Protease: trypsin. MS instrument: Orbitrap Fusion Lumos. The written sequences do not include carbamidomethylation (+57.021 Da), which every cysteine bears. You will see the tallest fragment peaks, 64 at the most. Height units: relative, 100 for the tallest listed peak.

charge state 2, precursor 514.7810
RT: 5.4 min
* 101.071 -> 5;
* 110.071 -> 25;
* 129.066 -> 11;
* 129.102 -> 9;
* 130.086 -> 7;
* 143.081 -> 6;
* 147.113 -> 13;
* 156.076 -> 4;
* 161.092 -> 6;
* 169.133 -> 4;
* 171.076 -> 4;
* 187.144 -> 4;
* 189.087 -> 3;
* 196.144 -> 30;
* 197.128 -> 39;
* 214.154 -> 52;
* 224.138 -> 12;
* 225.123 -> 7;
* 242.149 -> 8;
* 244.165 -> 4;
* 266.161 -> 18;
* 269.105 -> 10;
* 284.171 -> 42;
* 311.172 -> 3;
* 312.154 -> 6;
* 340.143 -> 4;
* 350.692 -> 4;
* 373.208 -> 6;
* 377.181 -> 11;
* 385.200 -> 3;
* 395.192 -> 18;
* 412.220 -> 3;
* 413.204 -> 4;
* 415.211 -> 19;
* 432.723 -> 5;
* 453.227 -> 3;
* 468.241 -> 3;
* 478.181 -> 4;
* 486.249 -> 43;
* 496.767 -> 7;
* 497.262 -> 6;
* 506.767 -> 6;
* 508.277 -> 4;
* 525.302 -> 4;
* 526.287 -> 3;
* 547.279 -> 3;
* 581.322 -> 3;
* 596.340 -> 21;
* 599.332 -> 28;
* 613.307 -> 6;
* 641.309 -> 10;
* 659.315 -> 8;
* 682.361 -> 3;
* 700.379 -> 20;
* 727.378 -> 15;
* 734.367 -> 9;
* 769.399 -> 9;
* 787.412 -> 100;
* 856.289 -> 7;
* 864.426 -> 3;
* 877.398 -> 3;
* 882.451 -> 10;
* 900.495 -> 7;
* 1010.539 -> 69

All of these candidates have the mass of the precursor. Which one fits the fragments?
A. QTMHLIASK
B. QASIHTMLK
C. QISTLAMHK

C. Matched b and y fragment ions: 3 for A, 3 for B and 11 for C.

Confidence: 99%
Peak identities:
m/z 101.071: a1
m/z 110.071: imm H
m/z 129.102: y1-H2O
m/z 130.086: y1-NH3
m/z 147.113: y1
m/z 161.092: ST-CO internal
m/z 171.076: ST-H2O internal
m/z 189.087: ST internal
m/z 214.154: a2
m/z 224.138: b2-H2O
m/z 225.123: b2-NH3
m/z 242.149: b2
m/z 266.161: y2-H2O
m/z 269.105: MH internal
m/z 284.171: y2
m/z 311.172: b3-H2O
m/z 312.154: b3-NH3
m/z 340.143: AMH internal
m/z 350.692: y6++
m/z 373.208: STLA internal
m/z 385.200: y7-H2O++
m/z 412.220: b4-H2O
m/z 413.204: b4-NH3
m/z 415.211: y3
m/z 432.723: b8-H2O++
m/z 453.227: LAMH internal
m/z 468.241: y4-H2O
m/z 486.249: y4
m/z 525.302: b5-H2O
m/z 526.287: b5-NH3
m/z 596.340: b6-H2O
m/z 599.332: y5
m/z 700.379: y6
m/z 727.378: b7-H2O
m/z 769.399: y7-H2O
m/z 787.412: y7
m/z 882.451: b8
m/z 900.495: y8